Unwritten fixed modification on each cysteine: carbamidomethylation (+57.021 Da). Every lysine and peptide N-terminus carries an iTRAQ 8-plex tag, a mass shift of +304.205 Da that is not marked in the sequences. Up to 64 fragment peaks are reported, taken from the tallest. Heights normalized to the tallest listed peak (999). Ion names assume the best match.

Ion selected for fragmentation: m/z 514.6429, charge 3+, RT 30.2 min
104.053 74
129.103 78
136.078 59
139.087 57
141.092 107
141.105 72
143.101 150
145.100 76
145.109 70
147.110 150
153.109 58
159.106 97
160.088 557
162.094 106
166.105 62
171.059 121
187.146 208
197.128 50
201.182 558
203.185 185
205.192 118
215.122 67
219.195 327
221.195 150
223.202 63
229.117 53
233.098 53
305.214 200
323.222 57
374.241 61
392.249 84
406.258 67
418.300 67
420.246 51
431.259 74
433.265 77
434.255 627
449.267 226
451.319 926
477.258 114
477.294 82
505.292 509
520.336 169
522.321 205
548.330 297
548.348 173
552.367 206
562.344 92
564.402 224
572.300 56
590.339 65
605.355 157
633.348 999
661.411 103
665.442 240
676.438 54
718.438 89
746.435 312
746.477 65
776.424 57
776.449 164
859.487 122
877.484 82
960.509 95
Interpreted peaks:
y1 451.319
y2 564.402
y3 665.442
b1 434.255
b2 505.292
b3 633.348
b4 746.435
b5 877.484
b6-18 960.509
a1 406.258
a2 477.294
a3 605.355
a4 718.438
int. MT 233.098
imm(M) 104.053
cleaved tag 305.214
Sequences that fit: {"EAQLMTLK": 0.99}
Formula: C54[13C]14H120N16[15N]2O19S | Mass error: -2.6 ppm | Matched intensity: 43% | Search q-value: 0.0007 | Measured neutral mass: 1540.907 Da | Order not shown by the fragments: none

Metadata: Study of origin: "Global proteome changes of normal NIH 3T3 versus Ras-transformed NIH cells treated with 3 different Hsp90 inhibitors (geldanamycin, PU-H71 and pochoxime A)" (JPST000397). Source species: Mus musculus. Sample details: material: cultured fibroblast cells; time: 24 h treatment; medium: DMEM with 10% fetal bovine serum; mixed in run: normal NIH-3T3 and Ras-transformed NIH-3T3 cells treated with vehicle (DMSO), geldanamycin, PU-H71 or pochoxime A. Proteins were digested with trypsin. The instrument used was TripleTOF 5600.